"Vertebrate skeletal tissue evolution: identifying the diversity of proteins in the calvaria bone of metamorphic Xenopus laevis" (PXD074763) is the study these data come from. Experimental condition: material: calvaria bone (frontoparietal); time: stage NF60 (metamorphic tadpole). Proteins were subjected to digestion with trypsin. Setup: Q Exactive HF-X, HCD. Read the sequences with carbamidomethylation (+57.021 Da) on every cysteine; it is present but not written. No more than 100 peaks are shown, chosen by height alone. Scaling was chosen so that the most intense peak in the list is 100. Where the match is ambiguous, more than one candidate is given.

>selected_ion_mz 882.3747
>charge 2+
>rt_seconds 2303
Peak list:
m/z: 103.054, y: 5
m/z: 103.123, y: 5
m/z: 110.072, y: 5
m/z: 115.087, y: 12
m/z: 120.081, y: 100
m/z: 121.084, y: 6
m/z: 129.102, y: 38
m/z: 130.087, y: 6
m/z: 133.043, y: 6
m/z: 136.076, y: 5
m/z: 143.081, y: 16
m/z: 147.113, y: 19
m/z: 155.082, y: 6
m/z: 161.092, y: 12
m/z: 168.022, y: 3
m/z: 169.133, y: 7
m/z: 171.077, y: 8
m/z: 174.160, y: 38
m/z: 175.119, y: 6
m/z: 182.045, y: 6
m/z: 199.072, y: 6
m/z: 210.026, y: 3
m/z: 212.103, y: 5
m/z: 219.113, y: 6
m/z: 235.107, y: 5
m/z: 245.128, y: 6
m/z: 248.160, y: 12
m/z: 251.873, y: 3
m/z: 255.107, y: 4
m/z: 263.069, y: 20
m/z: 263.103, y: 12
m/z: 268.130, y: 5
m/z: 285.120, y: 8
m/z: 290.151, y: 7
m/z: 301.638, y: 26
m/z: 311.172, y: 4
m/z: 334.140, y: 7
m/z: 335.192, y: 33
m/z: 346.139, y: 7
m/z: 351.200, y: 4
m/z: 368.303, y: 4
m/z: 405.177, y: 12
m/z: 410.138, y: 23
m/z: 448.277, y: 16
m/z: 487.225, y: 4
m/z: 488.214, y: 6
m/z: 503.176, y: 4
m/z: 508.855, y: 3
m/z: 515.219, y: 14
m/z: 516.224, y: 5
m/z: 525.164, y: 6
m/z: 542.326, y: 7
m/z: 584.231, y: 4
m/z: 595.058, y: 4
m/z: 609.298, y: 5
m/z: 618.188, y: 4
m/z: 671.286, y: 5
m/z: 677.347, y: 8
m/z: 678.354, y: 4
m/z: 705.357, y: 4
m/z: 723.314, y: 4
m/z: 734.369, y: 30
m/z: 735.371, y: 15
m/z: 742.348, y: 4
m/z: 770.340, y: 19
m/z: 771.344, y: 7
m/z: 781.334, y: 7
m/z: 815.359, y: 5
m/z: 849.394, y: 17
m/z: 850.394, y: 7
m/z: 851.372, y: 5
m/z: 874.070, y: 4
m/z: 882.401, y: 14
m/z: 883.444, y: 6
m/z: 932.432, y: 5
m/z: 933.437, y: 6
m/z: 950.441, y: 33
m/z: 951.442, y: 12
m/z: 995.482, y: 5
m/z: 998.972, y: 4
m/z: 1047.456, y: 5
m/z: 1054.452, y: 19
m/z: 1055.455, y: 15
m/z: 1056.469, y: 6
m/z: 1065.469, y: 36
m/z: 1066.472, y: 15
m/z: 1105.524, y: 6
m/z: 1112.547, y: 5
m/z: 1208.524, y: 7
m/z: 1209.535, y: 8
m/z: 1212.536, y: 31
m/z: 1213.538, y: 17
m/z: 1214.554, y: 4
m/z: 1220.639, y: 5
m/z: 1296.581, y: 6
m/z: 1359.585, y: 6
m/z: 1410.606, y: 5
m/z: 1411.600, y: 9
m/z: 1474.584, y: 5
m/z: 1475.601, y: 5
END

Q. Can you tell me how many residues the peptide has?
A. Residue count: 17.

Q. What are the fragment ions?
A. 115.087 is a_2+, 120.081 is immonium F, 121.084 is immonium F iso1, 129.102 is y_1-H2O+, 130.087 is y_1-NH3+, 143.081 is b_2+, 147.113 is y_1+, 219.113 is AF internal, 235.107 is FD-CO internal, 248.160 is y_2+, 263.069 is DM[Oxidation] internal, 263.103 is FD internal, 290.151 is b_3+, 334.140 is AFD internal, 335.192 is y_3+, 405.177 is b_4+, 410.138 is FDM[Oxidation] internal, 448.277 is y_4+, 488.214 is b_5-CH4SO+, 525.164 is DM[Oxidation]FD internal, 671.286 is y_13-H2O++, 677.347 is y_7+, 678.354 is y_7+ iso1, 734.369 is y_8+, 735.371 is y_8+ iso1, 849.394 is y_9+, 850.394 is y_9+ iso1, 932.432 is y_10-H2O+, 933.437 is y_10-H2O+ iso1, 950.441 is y_10+, 951.442 is y_10+ iso1, 1047.456 is y_11-H2O+, 1065.469 is y_11+, 1066.472 is y_11+ iso1, 1212.536 is y_12+, 1213.538 is y_12+ iso1, 1359.585 is y_13+, 1410.606 is y_14-CH4SO+, 1411.600 is y_14-CH4SO+ iso1

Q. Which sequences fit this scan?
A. AAFDM[Oxidation]FDTDGGGDISTK (confidence 99%)